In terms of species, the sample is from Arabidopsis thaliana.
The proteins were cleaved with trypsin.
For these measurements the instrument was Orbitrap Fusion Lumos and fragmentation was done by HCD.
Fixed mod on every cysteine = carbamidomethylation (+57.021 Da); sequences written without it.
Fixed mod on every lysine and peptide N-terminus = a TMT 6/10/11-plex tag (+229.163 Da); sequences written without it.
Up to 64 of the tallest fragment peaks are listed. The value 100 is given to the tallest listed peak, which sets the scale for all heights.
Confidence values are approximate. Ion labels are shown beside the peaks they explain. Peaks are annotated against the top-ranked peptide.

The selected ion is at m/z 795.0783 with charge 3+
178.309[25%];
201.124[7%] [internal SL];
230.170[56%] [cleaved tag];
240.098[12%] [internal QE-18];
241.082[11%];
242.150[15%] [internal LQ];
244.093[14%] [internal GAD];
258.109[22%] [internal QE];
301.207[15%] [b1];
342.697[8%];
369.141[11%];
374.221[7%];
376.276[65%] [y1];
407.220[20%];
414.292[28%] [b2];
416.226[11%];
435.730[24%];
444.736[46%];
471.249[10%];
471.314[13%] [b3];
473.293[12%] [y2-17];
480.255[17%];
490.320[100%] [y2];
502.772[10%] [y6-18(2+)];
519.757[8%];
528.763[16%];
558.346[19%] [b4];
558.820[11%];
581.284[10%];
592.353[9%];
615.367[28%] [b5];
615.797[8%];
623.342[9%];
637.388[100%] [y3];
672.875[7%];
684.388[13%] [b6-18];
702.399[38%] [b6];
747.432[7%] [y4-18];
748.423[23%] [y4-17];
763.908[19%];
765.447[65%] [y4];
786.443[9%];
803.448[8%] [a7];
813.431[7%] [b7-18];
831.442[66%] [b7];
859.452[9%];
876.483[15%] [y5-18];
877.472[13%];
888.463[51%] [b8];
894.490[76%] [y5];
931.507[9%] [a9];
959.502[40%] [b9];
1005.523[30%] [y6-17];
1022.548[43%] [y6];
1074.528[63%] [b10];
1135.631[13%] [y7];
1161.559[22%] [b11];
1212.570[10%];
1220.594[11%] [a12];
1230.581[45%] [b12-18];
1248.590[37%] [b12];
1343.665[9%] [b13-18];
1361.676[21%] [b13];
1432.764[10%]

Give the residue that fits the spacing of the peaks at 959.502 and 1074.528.
Delta = 115.026; match: aspartate (D) (residue mass 115.027).

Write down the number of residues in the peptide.
A total of 19 residues.

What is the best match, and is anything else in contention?
AIGSGSEGADSSLQEQFNK
Conf.: confident, 99%

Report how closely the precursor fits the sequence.
Calc. m/z 795.0762, error +2.6 ppm.